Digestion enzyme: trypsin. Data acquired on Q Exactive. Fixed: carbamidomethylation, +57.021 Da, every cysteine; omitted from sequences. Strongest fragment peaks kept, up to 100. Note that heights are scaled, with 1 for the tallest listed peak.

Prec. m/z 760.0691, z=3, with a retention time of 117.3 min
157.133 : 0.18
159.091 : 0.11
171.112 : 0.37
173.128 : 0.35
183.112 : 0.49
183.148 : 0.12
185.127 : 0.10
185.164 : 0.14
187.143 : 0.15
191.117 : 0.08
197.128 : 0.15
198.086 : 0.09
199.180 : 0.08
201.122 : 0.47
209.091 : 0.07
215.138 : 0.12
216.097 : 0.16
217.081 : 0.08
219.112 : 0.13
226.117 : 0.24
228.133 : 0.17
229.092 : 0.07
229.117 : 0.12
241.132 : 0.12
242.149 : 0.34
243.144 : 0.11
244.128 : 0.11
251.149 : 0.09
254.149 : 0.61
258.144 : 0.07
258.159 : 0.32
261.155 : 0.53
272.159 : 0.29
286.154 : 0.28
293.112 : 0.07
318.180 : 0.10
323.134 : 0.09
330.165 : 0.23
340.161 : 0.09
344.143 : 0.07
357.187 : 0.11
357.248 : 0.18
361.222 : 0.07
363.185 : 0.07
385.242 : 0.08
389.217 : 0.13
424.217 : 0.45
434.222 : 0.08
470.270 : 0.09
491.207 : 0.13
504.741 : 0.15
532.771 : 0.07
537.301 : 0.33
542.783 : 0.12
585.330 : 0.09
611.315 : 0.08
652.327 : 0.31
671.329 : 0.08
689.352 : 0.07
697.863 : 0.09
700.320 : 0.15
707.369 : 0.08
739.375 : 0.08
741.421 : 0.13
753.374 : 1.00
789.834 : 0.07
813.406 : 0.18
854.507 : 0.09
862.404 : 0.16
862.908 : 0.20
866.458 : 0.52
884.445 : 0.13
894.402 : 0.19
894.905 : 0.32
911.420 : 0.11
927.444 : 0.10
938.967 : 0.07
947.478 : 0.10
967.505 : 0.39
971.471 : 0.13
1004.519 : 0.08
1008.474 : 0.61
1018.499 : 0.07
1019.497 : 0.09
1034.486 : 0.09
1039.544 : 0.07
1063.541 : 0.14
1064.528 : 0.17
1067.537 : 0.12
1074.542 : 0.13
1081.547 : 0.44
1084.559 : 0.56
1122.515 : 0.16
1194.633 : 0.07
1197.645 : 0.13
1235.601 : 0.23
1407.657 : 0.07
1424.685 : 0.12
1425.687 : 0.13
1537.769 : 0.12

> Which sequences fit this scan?
  LSAINNKIDDINTLTDLYNK (prob. 99%)

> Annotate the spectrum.
y2 261.155 | y3 424.217 | y4 537.301 | y5 652.327 | y6 753.374 | y7 866.458 | y8 967.505 | y9 1081.547 | y10 1194.633 | y12 1424.685 | y13 1537.769 | y16(2+) 947.478 | y18(2+) 1039.544 | b2 201.122 | b3 272.159 | b4 385.242 | b7 741.421 | b8 854.507 | b10 1084.559 | b10(2+) 542.783 | b11 1197.645 | y2-18 243.144 | y2-17 244.128 | y9-18 1063.541 | y9-17 1064.528 | y12-17 1407.657 | y16-17(2+) 938.967 | y19-17(2+) 1074.542 | b2-18 183.112 | b3-18 254.149 | b10-17 1067.537 | b13-18(2+) 697.863 | a2 173.128 | a4 357.248 | int AI-28 157.133 | int AI 185.127 | int TL-28 187.143 | int TL-18 197.128 | int NT-18 198.086 | int TL 215.138 | int NT 216.097 | int TD 217.081 | int IN 228.133 | int NN 229.092 | int ID 229.117 | int LTD 330.165 | int IDD 344.143 | int NNK 357.187 | int INNK 470.270 | y12 isotope 1425.687
Likely also present: AVAFVPISGWHGDNM(ox)LEASEK (3+), giving b2 171.112 | b3 242.149 | y3 363.185 | b4 389.217 | y4 434.222